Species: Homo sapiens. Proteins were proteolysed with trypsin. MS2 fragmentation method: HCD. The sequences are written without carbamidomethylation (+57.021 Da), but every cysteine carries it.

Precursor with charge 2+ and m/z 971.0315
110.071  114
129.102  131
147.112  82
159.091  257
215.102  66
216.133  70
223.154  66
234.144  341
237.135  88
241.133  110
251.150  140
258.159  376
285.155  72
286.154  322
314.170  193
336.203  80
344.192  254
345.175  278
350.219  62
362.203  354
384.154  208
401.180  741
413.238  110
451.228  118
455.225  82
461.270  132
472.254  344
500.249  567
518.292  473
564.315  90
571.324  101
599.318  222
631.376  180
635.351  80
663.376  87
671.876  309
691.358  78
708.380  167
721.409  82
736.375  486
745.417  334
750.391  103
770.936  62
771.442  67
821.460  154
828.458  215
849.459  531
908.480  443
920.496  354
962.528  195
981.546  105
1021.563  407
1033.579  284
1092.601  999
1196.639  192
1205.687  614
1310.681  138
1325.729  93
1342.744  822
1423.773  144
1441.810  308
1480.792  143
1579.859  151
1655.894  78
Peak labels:
147.112 y1 +K
234.144 y2 +S
362.203 y3 +Q
461.270 y4 +V
518.292 y5 +G
631.376 y6 +L
745.417 y7 +N
908.480 y8 +Y
1021.563 y9 +L
1092.601 y10 +A
1205.687 y11 +L
1342.744 y12 +H
671.876 y12++
1441.810 y13 +V
721.409 y13++
1655.894 y15 +DV
828.458 y15++
286.154 b2 +WV
401.180 b3 +D
500.249 b4 +V
599.318 b5 +V
736.375 b6 +H
849.459 b7 +L
920.496 b8 +A
1033.579 b9 +L
1196.639 b10 +Y
1310.681 b11 +N
1423.773 b12 +L
1480.792 b13 +G
1579.859 b14 +V
129.102 y1-H2O
216.133 y2-H2O
344.192 y3-H2O
345.175 y3-NH3
258.159 a2
472.254 a4
571.324 a5
708.380 a6
821.460 a7
215.102 internal-VD
223.154 internal-HL-CO
237.135 internal-VH
251.150 internal-HL
285.155 internal-NLG
314.170 internal-VDV
336.203 internal-VVH
350.219 internal-VHL
413.238 internal-VDVV
451.228 internal-DVVH
110.071 immonium H
159.091 immonium W
Potential peptides:
#1 WVDVVHLALYNLGVQSK	confident
Mods: none
Monoisotopic mass: 1940.0520 Da
Precursor error: -1.8 ppm
Bonds covered: 15 of 16
Protein match: PHD finger protein 19 (PHF19, Q5T6S3)
Location: 260-276